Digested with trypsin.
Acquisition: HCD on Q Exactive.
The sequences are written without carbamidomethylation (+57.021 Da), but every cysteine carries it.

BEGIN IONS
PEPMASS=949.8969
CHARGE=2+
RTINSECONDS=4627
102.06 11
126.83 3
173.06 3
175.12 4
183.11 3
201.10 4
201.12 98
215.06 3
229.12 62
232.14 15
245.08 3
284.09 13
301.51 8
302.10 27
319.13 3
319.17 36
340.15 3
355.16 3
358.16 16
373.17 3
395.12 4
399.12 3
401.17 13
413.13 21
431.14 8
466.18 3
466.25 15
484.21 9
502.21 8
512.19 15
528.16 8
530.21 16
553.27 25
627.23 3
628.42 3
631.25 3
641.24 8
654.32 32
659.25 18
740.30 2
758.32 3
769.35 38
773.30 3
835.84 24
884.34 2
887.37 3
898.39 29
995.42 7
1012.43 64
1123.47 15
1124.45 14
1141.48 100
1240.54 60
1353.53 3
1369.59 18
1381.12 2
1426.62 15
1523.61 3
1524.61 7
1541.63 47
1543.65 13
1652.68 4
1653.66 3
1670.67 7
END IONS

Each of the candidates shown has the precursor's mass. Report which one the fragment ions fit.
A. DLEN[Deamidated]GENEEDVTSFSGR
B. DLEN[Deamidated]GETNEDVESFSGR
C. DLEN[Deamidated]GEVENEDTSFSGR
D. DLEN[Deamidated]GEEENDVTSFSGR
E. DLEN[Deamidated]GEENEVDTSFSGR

C, DLEN[Deamidated]GEVENEDTSFSGR.

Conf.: high, 99%
Peak labels:
102.06	imm(E)
173.06	internal N[Deamidated]G
175.12	y1
201.12	a2
229.12	b2
232.14	y2
245.08	internal EN[Deamidated]
284.09	internal EN[Deamidated]G-H2O
302.10	internal EN[Deamidated]G
319.17	y3
340.15	b3-H2O
358.16	b3
401.17	internal N[Deamidated]GEV
431.14	internal EN[Deamidated]GE
502.21	a5
512.19	b5-H2O
530.21	b5
553.27	y5
631.25	a6
641.24	b6-H2O
654.32	y6
659.25	b6
758.32	b7
769.35	y7
835.84	y15++
887.37	b8
898.39	y8
1012.43	y9
1123.47	y10-H2O
1124.45	y10-NH3
1141.48	y10
1240.54	y11
1369.59	y12
1524.61	y14-NH3
1541.63	y14
1652.68	y15-H2O
1653.66	y15-NH3
1670.67	y15